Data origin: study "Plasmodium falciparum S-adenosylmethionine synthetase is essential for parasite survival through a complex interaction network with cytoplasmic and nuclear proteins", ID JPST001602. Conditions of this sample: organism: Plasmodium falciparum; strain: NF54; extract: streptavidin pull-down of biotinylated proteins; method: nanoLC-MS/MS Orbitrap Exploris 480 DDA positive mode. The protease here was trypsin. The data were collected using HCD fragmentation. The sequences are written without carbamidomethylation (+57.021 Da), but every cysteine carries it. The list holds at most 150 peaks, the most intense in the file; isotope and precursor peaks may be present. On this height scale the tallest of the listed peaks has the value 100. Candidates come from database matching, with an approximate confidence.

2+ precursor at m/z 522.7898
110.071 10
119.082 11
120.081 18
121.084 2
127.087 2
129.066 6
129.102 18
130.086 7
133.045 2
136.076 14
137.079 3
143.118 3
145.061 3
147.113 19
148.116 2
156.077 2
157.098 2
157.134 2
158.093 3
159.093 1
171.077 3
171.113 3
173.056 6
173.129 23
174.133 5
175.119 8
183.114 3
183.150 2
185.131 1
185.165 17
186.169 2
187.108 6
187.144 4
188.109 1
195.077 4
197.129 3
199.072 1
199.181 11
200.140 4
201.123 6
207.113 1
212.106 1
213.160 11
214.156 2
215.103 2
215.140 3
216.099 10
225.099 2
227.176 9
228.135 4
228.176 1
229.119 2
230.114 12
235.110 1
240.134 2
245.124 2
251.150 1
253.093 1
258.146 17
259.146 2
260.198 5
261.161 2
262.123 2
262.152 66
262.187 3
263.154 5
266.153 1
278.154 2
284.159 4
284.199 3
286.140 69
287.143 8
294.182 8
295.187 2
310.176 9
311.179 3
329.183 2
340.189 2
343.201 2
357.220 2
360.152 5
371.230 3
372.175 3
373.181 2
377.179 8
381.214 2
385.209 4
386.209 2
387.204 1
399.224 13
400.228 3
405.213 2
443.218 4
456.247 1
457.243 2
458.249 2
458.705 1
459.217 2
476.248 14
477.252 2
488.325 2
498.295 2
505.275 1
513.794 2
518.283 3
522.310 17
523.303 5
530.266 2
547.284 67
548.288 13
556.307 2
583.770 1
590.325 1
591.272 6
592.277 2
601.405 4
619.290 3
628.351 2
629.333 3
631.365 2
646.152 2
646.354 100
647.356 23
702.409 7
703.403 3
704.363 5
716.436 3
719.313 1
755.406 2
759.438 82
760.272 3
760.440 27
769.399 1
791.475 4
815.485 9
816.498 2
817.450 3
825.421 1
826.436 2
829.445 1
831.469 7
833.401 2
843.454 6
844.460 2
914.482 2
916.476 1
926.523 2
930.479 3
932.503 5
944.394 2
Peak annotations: 143.118 -> int. GI-CO, 145.061 -> a2, 158.093 -> y1-NH3, 171.113 -> int. GI, 173.056 -> b2, 175.119 -> y1, 185.165 -> int. IV-CO, 186.169 -> int. IV-CO M+1, 187.108 -> int. VD-CO, 188.109 -> int. VD-CO M+1, 199.181 -> int. II-CO, 213.160 -> int. IV, 215.103 -> int. VD, 227.176 -> int. II, 228.176 -> int. II M+1, 245.124 -> y2-NH3, 258.146 -> a3, 262.152 -> y2, 263.154 -> y2 M+1, 284.199 -> int. GII, 286.140 -> b3, 287.143 -> b3 M+1, 360.152 -> y3-NH3, 371.230 -> a4, 377.179 -> y3, 381.214 -> b4-H2O, 385.209 -> int. VAVD, 386.209 -> int. VAVD M+1, 399.224 -> b4, 400.228 -> b4 M+1, 459.217 -> y4-NH3, 476.248 -> y4, 477.252 -> y4 M+1, 498.295 -> b5, 547.284 -> y5, 548.288 -> y5 M+1, 629.333 -> y6-NH3, 646.354 -> y6, 647.356 -> y6 M+1, 759.438 -> y7, 760.440 -> y7 M+1
Top candidate: DGIIVAVDSR
Probability: 0.99
PTMs: none | Calculated monoisotopic mass: 1043.5611 Da | Bonds covered: 8 of 9 | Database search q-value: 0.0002 | Neutral mass: 1043.565 Da | Order not shown by the fragments: D1-G2